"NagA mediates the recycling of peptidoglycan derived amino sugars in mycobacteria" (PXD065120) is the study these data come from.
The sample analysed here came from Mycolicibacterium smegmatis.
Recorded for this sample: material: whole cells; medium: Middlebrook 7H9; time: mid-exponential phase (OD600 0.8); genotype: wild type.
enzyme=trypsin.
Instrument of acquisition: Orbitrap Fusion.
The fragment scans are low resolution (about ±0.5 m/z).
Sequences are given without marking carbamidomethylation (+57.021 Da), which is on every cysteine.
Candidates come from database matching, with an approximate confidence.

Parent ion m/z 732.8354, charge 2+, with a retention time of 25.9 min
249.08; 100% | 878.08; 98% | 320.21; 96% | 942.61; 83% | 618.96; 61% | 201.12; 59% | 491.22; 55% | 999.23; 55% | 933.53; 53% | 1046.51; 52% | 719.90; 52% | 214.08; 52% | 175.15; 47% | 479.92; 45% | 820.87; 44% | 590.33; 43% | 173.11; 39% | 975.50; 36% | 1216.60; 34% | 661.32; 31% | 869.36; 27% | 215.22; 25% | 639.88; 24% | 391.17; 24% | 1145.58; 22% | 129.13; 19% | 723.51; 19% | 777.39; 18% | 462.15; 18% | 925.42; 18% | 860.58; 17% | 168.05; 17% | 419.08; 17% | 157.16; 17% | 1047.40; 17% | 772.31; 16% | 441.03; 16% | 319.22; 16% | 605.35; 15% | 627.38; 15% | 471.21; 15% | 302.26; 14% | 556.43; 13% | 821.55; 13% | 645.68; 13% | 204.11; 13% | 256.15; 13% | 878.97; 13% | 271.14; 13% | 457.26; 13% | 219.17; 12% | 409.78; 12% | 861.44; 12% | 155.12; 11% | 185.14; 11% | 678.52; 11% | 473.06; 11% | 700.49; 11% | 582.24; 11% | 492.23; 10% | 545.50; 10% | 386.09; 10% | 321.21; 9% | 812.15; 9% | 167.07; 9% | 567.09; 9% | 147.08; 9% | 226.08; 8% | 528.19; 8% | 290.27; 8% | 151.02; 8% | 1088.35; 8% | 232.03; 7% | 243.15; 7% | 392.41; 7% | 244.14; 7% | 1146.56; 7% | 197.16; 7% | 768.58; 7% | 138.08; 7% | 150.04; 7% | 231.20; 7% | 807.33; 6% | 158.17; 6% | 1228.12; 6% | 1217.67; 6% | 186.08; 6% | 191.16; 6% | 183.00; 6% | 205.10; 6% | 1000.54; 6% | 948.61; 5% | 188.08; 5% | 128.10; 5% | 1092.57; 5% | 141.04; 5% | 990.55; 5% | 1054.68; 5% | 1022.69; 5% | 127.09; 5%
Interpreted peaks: y1 at 147.08, y2 at 204.11, y3 at 319.22, y5 at 491.22, y6 at 590.33, y7 at 661.32, y9 at 860.58, y10 at 975.50, y11 at 1046.51, y12 at 1145.58, y13 at 1216.60, b2 at 249.08, b3 at 320.21, b4 at 419.08, b6 at 605.35, b12 at 1146.56, y1-H2O at 129.13, b2-H2O at 231.20, a4 at 391.17, y3-NH3 or b3-H2O at 302.26, y5 isotope at 492.23, y9 isotope at 861.44, y11 isotope at 1047.40, y13 isotope at 1217.67
Leading candidate: TM[+15.9949]AVADAQAVGDDGK 99%
Mods: oxidation on M2; Calculated monoisotopic mass: 1463.6562 Da; Precursor mass error: +0.0 ppm; Explained intensity: 33%; Backbone bonds with an ion: 11 of 14; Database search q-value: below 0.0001; Neutral mass: 1463.656 Da; Residues the ladder does not order: T1-M2, A7-Q8, G11-D12